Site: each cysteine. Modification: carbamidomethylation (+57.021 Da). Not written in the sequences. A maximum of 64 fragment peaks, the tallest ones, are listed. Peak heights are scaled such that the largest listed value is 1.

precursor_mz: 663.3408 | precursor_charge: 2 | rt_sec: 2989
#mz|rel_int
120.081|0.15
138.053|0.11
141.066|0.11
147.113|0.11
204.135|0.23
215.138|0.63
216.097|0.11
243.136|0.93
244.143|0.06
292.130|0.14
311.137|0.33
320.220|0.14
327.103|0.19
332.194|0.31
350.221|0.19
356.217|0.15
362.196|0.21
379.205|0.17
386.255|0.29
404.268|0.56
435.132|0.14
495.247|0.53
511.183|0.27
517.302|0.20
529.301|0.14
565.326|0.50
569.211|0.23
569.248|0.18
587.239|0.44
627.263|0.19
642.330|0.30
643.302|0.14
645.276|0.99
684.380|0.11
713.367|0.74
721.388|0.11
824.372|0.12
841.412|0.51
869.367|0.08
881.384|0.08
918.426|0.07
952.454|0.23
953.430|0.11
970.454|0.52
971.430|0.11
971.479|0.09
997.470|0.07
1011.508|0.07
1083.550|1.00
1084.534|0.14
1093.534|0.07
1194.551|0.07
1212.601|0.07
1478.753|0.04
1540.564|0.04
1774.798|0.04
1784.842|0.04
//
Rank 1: LELEQAFYQGK
Estimated probability: 99%
Modifications: none | Elemental formula: C61H92N14O19 | Error: +0.6 ppm | Share of listed intensity explained: 48% | Measured neutral mass: 1324.667 Da | Order taken from the database: none
Matched peaks: 120.081 is immonium F; 147.113 is y(1)+; 204.135 is y(2)+; 215.138 is a(2)+; 243.136 is b(2)+; 292.130 is internal YQ; 332.194 is y(3)+; 356.217 is b(3)+; 495.247 is y(4)+; 642.330 is y(5)+; 713.367 is y(6)+; 841.412 is y(7)+; 952.454 is y(8)-H2O+; 953.430 is y(8)-NH3+; 970.454 is y(8)+; 1083.550 is y(9)+; 1212.601 is y(10)+

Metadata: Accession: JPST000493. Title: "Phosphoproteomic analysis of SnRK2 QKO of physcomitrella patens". Phosphopeptide analysis by LC-MS/MS on a TripleTOF 5600; identification with Mascot and label-free quantification with Skyline. Sample conditions: organism: Physcomitrella patens. Proteins were proteolysed with trypsin. The peptides were measured on TripleTOF 5600.